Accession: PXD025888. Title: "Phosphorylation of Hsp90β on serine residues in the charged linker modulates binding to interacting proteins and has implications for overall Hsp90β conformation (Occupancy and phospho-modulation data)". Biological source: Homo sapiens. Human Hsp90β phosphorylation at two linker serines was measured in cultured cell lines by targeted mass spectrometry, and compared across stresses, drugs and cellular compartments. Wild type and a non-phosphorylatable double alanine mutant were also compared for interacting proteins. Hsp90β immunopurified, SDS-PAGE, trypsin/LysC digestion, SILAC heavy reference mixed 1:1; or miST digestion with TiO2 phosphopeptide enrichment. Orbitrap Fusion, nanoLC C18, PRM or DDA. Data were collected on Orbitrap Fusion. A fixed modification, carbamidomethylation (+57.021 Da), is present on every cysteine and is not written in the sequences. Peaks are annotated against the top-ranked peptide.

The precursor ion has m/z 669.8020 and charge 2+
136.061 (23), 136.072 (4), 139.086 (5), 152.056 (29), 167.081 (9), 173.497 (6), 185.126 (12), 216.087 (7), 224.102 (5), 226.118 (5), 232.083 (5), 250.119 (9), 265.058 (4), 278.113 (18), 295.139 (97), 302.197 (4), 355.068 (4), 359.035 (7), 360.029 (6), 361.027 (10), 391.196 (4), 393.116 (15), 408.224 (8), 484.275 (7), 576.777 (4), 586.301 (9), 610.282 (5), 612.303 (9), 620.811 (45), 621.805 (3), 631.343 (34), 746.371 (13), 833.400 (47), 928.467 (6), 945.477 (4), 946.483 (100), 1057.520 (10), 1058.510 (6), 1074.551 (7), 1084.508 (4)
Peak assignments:
185.126  y1 +R(+10)
484.275  y4 +GLE
631.343  y5 +F
746.371  y6 +D
833.400  y7 +S
946.483  y8 +L
1074.551  y9 +Q
586.301  y10²⁺ +P
265.058  b2 +S(ph)P
393.116  b3 +Q
928.467  y8-H2O
1057.520  y9-NH3
167.081  b2-H3PO4
295.139  b3-H3PO4
408.224  b4-H3PO4
610.282  b6-H3PO4
620.811  prec-H3PO4²⁺
226.118  int. PQ
1058.510  y9-NH3+i
Candidates: {"S(ph)PQLSDFGLER(+10)": "99%"}
Chemical formula: C48[13C]6H86N11[15N]4O22P
Mass error: +0.2 ppm
Matched intensity: 72%
From protein: Spindle and kinetochore-associated protein 3 (SKA3, Q8IX90)
Protein positions: 155-165
Residues the ladder does not order: G8-E10